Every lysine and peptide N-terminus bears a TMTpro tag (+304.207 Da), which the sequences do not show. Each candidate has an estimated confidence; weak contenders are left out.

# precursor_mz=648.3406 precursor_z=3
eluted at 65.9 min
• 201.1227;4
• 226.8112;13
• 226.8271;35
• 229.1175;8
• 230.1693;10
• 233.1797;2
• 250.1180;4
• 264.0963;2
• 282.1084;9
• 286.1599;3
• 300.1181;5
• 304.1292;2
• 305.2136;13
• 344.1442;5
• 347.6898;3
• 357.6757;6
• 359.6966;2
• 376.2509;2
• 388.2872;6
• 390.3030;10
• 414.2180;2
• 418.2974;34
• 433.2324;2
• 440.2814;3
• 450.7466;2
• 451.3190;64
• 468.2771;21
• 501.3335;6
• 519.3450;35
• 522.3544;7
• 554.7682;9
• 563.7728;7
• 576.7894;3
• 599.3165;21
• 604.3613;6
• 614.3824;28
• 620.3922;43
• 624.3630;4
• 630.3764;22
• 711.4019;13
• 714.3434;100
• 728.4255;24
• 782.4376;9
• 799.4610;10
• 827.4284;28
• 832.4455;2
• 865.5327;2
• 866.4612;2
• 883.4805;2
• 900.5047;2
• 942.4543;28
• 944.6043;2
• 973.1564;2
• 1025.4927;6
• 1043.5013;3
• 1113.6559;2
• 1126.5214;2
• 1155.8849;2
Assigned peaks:
| m/z | ion |
|---|---|
| 451.3190 | y1 |
| 614.3824 | y2 |
| 728.4255 | y3 |
| 799.4610 | y4 |
| 900.5047 | y5 |
| 468.2771 | b1 |
| 599.3165 | b2 |
| 714.3434 | b3 |
| 827.4284 | b4 |
| 942.4543 | b5 |
| 1043.5013 | b6 |
| 711.4019 | y3-NH3 |
| 782.4376 | y4-NH3 |
| 883.4805 | y5-NH3 |
| 1025.4927 | b6-H2O |
| 440.2814 | a1 |
| 201.1227 | internal DI-CO |
| 229.1175 | internal DI |
| 344.1442 | internal DID |
| 305.2136 | intact tag |
Candidate sequences:
1) YMDIDTTANYK - 99%
Modifications: only the fixed ones | Chemical formula: C74[13C]14H137N15[15N]4O27S | Precursor mass error: -0.2 ppm | Intensity explained: 56% | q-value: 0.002

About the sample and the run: The proteins underwent trypsin digestion. Source instrument: Orbitrap Fusion Lumos.